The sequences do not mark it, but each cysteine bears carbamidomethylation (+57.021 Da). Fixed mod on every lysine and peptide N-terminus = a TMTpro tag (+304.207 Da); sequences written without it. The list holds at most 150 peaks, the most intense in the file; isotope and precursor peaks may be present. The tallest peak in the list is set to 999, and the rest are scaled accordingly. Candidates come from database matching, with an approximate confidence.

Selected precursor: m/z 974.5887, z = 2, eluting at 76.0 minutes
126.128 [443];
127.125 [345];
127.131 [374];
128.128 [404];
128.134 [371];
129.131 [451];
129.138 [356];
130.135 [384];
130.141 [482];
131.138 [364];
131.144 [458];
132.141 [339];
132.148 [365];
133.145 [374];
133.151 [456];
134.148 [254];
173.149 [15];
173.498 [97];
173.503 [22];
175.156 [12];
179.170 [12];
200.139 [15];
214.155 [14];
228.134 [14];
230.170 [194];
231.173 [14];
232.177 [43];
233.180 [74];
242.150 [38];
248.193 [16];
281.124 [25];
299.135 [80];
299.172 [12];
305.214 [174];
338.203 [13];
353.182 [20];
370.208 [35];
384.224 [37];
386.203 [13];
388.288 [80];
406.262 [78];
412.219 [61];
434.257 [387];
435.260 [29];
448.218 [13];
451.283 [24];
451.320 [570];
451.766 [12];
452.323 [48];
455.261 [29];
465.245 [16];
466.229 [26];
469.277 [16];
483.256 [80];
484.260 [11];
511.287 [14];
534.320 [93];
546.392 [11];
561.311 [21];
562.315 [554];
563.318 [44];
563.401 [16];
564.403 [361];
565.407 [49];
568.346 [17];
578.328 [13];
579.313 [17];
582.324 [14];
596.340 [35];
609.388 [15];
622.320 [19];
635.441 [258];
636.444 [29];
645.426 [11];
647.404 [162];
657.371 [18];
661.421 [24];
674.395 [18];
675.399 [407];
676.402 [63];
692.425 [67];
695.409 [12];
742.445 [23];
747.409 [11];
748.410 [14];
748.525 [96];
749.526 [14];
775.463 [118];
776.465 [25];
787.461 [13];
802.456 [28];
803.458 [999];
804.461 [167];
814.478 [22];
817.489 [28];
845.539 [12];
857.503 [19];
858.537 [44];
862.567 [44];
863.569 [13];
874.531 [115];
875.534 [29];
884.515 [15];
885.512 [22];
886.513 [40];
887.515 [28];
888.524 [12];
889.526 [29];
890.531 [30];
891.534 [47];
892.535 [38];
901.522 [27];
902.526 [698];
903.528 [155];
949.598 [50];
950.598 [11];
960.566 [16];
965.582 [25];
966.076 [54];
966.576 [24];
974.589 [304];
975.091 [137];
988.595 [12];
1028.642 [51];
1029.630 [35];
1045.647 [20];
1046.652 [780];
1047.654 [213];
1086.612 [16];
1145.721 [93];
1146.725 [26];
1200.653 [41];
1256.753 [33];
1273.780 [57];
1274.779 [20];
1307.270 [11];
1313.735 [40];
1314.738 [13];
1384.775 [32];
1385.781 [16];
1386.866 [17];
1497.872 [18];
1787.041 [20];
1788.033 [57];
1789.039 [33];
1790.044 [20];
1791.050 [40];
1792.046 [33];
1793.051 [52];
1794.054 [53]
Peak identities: [(451.320, "y1 +K"), (564.403, "y2 +L"), (635.441, "y3 +A"), (748.525, "y4 +L"), (862.567, "y5 +N"), (949.598, "y6 +S"), (1046.652, "y7 +P"), (1145.721, "y8 +V"), (1273.780, "y9 +Q"), (1386.866, "y10 +I"), (434.257, "b1 +E"), (562.315, "b2 +Q"), (675.399, "b3 +I"), (803.458, "b4 +Q"), (902.526, "b5 +V"), (1086.612, "b7 +PS"), (1200.653, "b8 +N"), (1313.735, "b9 +L"), (1384.775, "b10 +A"), (546.392, "y2-H2O"), (845.539, "y5-NH3"), (1028.642, "y7-H2O"), (1029.630, "y7-NH3"), (1256.753, "y9-NH3"), (884.515, "b5-H2O"), (406.262, "a1"), (534.320, "a2"), (647.404, "a3"), (775.463, "a4"), (874.531, "a5"), (965.582, "p-H2O²⁺"), (966.076, "p-NH3²⁺"), (974.589, "p²⁺"), (200.139, "internal QV-CO"), (214.155, "internal QI-CO"), (228.134, "internal QV"), (242.150, "internal QI"), (281.124, "internal PSN-H2O"), (299.135, "internal PSN"), (299.172, "internal NLA"), (370.208, "internal QIQ"), (386.203, "internal SNLA"), (412.219, "internal QVPS"), (469.277, "internal QIQV"), (483.256, "internal PSNLA"), (596.340, "internal PSNLAL"), (305.214, "cleaved tag"), (126.128, "tag reporter"), (127.125, "tag reporter"), (127.131, "tag reporter"), (128.128, "tag reporter"), (128.134, "tag reporter"), (129.131, "tag reporter"), (129.138, "tag reporter"), (130.135, "tag reporter"), (130.141, "tag reporter"), (131.138, "tag reporter"), (131.144, "tag reporter"), (132.141, "tag reporter"), (132.148, "tag reporter"), (133.145, "tag reporter"), (133.151, "tag reporter"), (134.148, "tag reporter"), (435.260, "b1 iso1"), (452.323, "y1 iso1"), (484.260, "internal PSNLA iso1"), (563.318, "b2 iso1"), (565.407, "y2 iso1"), (636.444, "y3 iso1"), (676.402, "b3 iso1"), (749.526, "y4 iso1"), (776.465, "a4 iso1"), (804.461, "b4 iso1"), (863.569, "y5 iso1"), (875.534, "a5 iso1"), (903.528, "b5 iso1"), (950.598, "y6 iso1"), (966.576, "p-NH3²⁺ iso1"), (975.091, "p²⁺ iso1"), (1047.654, "y7 iso1"), (1146.725, "y8 iso1"), (1274.779, "y9 iso1"), (1314.738, "b9 iso1"), (1385.781, "b10 iso1")]
Suggested sequence: EQIQVPSNLALK (prob. 99%)
Mods: only the fixed ones | Chemical formula: C75[13C]14H152N18[15N]4O25 | Share of listed intensity explained: 88% | Backbone bonds with an ion: 11 of 11 | Taxon: Rattus norvegicus | Precursor neutral mass: 1947.163 Da | Stretches of unproven order: none

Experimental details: Source organism: Rattus norvegicus. Protease for the digest: trypsin. Instrument: Orbitrap Fusion, HCD.